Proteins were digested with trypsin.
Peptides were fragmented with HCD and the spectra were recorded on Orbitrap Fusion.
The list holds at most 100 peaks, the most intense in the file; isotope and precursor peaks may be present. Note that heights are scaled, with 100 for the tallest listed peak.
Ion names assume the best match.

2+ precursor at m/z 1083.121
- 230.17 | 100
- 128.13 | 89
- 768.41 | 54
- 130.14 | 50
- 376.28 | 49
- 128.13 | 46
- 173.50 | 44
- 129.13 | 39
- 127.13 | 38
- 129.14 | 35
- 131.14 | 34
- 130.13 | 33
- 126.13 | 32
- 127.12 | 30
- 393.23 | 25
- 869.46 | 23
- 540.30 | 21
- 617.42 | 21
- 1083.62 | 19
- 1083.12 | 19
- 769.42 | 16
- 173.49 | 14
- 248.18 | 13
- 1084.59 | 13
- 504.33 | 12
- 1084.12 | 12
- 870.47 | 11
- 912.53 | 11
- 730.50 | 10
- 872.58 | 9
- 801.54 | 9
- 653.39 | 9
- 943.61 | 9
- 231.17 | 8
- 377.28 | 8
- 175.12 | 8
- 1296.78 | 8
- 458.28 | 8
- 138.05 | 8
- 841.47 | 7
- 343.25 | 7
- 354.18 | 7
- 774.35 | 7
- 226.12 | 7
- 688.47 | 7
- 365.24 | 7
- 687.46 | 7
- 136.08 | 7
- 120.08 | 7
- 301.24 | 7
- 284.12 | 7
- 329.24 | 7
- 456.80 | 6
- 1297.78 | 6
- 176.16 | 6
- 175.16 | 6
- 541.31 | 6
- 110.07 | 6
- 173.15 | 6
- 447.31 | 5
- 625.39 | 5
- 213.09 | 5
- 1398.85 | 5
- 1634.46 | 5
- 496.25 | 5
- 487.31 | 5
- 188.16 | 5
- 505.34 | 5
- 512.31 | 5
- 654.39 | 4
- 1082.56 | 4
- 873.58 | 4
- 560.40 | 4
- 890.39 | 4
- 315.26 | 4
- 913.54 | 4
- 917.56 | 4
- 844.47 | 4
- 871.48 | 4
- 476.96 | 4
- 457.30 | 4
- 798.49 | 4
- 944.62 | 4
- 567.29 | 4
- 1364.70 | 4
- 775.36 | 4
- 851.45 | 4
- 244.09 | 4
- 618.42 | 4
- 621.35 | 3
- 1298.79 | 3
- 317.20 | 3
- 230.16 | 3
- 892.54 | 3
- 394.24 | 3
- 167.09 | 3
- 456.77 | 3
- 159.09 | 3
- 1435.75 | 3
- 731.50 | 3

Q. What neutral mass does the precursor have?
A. Taking the proton mass 1.00728 off the m/z and then multiplying by 2 gives 2164.227 Da.

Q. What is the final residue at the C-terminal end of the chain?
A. The residue is lysine (K).

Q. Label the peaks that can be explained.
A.
120.08	imm(F)
126.13	reporter
127.12	reporter
127.13	reporter
128.13	reporter
128.13	reporter
129.13	reporter
129.14	reporter
130.13	reporter
130.14	reporter
131.14	reporter
136.08	imm(Y)
230.17	cleaved tag
231.17	cleaved tag isotope
354.18	internal PQQ
365.24	a1
376.28	y1
377.28	y1 isotope
393.23	b1
394.24	b1 isotope
487.31	y2-NH3
496.25	internal PQQAA
504.33	y2
505.34	y2 isotope
512.31	a2
540.30	b2
541.31	b2 isotope
567.29	internal PQQAAA
617.42	y3
618.42	y3 isotope
625.39	a3
653.39	b3
654.39	b3 isotope
730.50	y4
731.50	y4 isotope
768.41	b4
769.42	b4 isotope
801.54	y5
841.47	a5
851.45	b5-H2O
869.46	b5
870.47	b5 isotope
872.58	y6
873.58	y6 isotope
943.61	y7
944.62	y7 isotope
1083.12	parent 2+
1083.62	parent 2+ isotope
1084.12	parent 2+ 2nd isotope
1296.78	y10
1297.78	y10 isotope
1298.79	y10 2nd isotope
1364.70	b10
1435.75	b11

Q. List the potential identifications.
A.
- (tmt)-YFLDTPQQAAAILQK(tmt), probability 0.99

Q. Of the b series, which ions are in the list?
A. b1, b2, b3, b4, b5, b10 and b11.

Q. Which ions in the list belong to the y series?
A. y1, y2, y3, y4, y5, y6, y7 and y10.

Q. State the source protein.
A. Putative hydroxypyruvate isomerase (A0A480VIG6), residues 161 to 175 (not unique: other genes encoding it, 6).

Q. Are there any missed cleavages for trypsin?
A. None were missed.